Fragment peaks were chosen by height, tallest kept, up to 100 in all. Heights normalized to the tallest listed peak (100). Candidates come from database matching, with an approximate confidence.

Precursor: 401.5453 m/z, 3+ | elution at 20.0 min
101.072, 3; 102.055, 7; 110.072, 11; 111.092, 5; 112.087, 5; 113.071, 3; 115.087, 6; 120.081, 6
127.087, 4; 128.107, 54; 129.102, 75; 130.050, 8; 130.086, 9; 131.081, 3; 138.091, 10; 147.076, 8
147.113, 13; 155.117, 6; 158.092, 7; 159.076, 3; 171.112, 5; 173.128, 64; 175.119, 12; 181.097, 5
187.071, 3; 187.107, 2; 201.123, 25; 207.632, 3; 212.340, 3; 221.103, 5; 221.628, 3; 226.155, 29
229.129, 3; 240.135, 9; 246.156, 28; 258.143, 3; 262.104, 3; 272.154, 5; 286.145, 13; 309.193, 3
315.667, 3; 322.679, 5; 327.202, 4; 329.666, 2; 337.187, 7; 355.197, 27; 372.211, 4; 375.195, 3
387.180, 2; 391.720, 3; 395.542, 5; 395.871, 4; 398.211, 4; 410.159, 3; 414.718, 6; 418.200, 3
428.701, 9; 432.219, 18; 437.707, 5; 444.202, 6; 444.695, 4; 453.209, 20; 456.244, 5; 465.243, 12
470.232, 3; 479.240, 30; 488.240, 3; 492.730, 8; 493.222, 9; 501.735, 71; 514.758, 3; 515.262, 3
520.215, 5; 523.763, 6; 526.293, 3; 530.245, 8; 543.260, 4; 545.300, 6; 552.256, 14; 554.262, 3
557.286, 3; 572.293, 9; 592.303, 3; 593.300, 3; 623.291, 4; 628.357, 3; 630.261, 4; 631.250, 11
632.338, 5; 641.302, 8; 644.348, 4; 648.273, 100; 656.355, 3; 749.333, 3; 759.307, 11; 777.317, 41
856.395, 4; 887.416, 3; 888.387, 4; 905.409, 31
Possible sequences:
1. RREESLGEAR (90%)
Modified residues: none; Explained intensity: 16%; Neutral mass: 1201.614 Da
Identified fragments:
ion	m/z
Imm-E	102.055
Imm-R-17	112.087
y1-17	158.092
y1	175.119
b3^2	221.628
y2-17	229.129
y2	246.156
b5^2	329.666
y3	375.195
p-18^3	395.542
p-17^3	395.871
b7^2	414.718
y4	432.219
b8-18^2	470.232
b8^2	479.240
b9^2	514.758
b9^2 isotope	515.262
y9^2	523.763
y5	545.300
b4-17	554.262
y6	632.338
b5-17	641.302

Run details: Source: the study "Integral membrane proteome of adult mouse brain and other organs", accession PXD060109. Organism of origin: Mus musculus. Experimental condition: genotype: wild type; material: forebrain; extract: integral membrane fraction (carbonate-extracted); time: adult. Enzyme used for proteolysis: trypsin.